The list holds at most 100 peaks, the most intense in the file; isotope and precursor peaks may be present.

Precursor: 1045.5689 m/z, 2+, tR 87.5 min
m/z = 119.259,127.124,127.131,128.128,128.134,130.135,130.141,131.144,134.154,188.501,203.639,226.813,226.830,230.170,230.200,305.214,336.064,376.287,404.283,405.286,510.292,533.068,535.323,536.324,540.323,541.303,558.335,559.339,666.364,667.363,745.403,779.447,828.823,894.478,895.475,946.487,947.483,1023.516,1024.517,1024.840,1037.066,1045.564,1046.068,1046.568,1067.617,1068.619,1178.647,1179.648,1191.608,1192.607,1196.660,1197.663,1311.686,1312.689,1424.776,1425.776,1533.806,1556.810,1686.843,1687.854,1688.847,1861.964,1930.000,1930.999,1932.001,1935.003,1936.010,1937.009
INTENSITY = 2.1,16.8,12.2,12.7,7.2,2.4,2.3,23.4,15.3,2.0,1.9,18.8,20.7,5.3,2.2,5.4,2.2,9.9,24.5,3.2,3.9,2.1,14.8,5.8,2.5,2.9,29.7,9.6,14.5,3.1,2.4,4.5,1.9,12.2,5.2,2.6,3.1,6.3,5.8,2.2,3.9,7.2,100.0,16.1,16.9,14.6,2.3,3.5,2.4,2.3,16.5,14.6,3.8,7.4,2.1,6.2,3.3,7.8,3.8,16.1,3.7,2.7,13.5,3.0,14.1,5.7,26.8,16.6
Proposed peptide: [+304.2071]-VMMIDEPAILDQAIAR
Estimated confidence: very strong
Modified residues: a TMTpro tag on the N-terminus
Calculated mass: 2089.1236 Da
Mass error: -0.2 ppm
Share of listed intensity explained: 52%
Bond coverage: 8 of 15
Measured neutral mass: 2089.123 Da
Peaks accounted for: tag reporter 127.12, tag reporter 127.13, tag reporter 128.13, tag reporter 128.13, tag reporter 130.14, tag reporter 130.14, tag reporter 131.14, tag reporter 134.15, cleaved tag 305.21, a1+ 376.29, b1+ 404.28, b1+ isotope 405.29, internal PAILD 510.29, b2+ 535.32, b2+ isotope 536.32, y5-NH3+ 541.30, y5+ 558.34, y5+ isotope 559.34, b3+ 666.36, b3+ isotope 667.36, b4+ 779.45, b5+ 894.48, b5+ isotope 895.48, b6+ 1023.52, b6+ isotope 1024.52, parent-NH3++ 1037.07, parent++ 1045.56, y10+ 1067.62, y10+ isotope 1068.62, y11-H2O+ 1178.65, y11-NH3+ 1179.65, b8+ 1191.61, b8+ isotope 1192.61, y11+ 1196.66, y11+ isotope 1197.66, y12+ 1311.69, y13+ 1424.78, y15+ 1686.84

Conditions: Protease: trypsin. Tandem mass spectra were obtained on Orbitrap Fusion Lumos.